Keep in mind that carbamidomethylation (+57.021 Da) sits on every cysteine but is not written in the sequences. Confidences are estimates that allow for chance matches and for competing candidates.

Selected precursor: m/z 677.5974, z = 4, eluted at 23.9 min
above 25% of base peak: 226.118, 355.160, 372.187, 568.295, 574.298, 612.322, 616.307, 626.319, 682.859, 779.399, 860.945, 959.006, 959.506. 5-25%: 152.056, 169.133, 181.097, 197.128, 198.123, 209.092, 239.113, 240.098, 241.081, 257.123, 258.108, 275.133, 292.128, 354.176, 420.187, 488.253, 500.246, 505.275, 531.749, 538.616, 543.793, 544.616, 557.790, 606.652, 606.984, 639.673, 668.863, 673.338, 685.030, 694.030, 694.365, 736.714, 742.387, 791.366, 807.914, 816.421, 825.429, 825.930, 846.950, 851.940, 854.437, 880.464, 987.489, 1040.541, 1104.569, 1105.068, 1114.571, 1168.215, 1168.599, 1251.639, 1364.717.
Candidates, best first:
- RPLEQQQPHHIPTSAPVYQQPQQ: almost certain, 99%
Cleavages seen: 13 of 22
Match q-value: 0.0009
Neutral mass: 2706.360 Da
Specificity: one end was not made by the enzyme
What each peak is:
* 275.133 = y2 +QQ
* 372.187 = y3 +P
* 500.246 = y4 +Q
* 791.366 = y6 +YQ
* 987.489 = y8 +PV
* 880.464 = b7
* 1114.571 = b9 +PH
* 557.790 = b9 2+
* 1251.639 = b10 +H
* 626.319 = b10 2+
* 1364.717 = b11 +I
* 682.859 = b11 2+
* 825.429 = b14 2+ +PTS
* 860.945 = b15 2+ +A
* 574.298 = b15 3+
* 606.652 = b16 3+ +P
* 959.006 = b17 2+ +V
* 639.673 = b17 3+
* 1040.541 = b18 2+ +Y
* 694.030 = b18 3+
* 1104.569 = b19 2+ +Q
* 736.714 = b19 3+
* 1168.599 = b20 2+ +Q
* 779.399 = b20 3+
* 854.437 = b22 3+ +PQ
* 257.123 = y2-H2O
* 258.108 = y2-NH3
* 354.176 = y3-H2O
* 355.160 = y3-NH3
* 959.506 = b8-H2O
* 816.421 = b14-H2O 2+
* 851.940 = b15-H2O 2+
* 673.338 = parent-NH3 4+
* 169.133 = internal PV-CO
* 197.128 = internal PV
* 198.123 = internal QP-CO
* 226.118 = internal QP
* 292.128 = internal YQ
* 420.187 = internal YQQ
* 488.253 = internal PVYQ
* 616.307 = internal PVYQQ
* 606.984 = b16 3+ M+1
* 694.365 = b18 3+ M+1
* 825.930 = b14 2+ M+1
* 1105.068 = b19 2+ M+1

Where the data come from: Peptides were produced with trypsin as the protease. Peptides were fragmented with HCD.